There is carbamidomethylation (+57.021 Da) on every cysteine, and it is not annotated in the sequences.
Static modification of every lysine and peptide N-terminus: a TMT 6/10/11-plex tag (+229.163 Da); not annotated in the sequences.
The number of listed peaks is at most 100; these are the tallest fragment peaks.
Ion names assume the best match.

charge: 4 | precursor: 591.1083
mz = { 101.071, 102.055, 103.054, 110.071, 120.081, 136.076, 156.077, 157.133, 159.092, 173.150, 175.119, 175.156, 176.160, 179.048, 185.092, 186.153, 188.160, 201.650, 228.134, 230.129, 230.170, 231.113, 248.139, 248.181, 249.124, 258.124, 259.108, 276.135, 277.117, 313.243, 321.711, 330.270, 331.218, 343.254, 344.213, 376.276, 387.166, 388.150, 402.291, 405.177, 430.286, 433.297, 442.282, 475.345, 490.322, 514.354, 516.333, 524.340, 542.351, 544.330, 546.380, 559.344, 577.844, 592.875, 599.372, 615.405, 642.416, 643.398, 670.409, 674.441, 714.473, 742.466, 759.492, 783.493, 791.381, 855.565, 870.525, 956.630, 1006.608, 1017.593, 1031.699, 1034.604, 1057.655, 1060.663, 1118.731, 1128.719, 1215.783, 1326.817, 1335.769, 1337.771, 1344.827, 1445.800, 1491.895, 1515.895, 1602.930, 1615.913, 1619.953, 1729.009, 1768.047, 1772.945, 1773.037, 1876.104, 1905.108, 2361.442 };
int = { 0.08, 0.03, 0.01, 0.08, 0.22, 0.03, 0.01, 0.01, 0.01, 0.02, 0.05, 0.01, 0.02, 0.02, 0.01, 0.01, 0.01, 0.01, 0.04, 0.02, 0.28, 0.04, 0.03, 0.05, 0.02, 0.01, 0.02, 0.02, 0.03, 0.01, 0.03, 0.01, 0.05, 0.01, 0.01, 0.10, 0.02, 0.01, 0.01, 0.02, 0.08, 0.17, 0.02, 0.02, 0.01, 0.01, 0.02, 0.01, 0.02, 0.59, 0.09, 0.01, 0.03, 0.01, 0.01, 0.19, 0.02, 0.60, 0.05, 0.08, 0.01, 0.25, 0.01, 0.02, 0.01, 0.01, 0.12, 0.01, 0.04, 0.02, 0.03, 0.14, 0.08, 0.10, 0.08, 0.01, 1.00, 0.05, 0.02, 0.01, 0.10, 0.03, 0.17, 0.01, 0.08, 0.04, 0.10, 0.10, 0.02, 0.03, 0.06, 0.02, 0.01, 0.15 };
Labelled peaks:
101.071 imm. Q
102.055 imm. E
120.081 imm. F
185.092 int. PS
228.134 int. VQ
230.170 intact tag
248.139 int. QF-CO
249.124 int. FE-CO
259.108 int. FE-H2O
276.135 int. QF
277.117 int. FE
331.218 b1
376.276 y1
387.166 int. QFE-H2O
402.291 a2
405.177 int. QFE
430.286 b2
433.297 y2
516.333 a3
524.340 int. PSK-H2O
542.351 int. PSK
544.330 b3
546.380 y3
599.372 int. PSKG
615.405 a4
643.398 b4
670.409 int. PSKGA
674.441 y5
714.473 a5
742.466 b5
783.493 int. PSKGAI
870.525 b6
1017.593 b7
1031.699 y6
1118.731 y7
1215.783 y8
1326.817 y9-H2O
1344.827 y9
1491.895 y10
1602.930 y11-NH3
1619.953 y11
Rank 1: TVNVVQFEPSKGAIGK
Reliability: 99%
Close rivals: none
Mods: only the fixed ones | Error: +0.2 ppm | Share of listed intensity explained: 76% | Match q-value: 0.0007 | Species: Homo sapiens | Stretches of unproven order: G12-A13

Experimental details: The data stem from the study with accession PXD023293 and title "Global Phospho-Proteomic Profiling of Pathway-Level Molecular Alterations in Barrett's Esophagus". Sample source (organism): Homo sapiens. Sample details: material: esophageal biopsy; multiplexed: Barrett's esophagus, paired adjacent normal and non-Barrett's control biopsies. For digestion, trypsin was used. Source instrument: Q Exactive HF-X. Charge deconvolution was applied to those fragments whose charge was readable.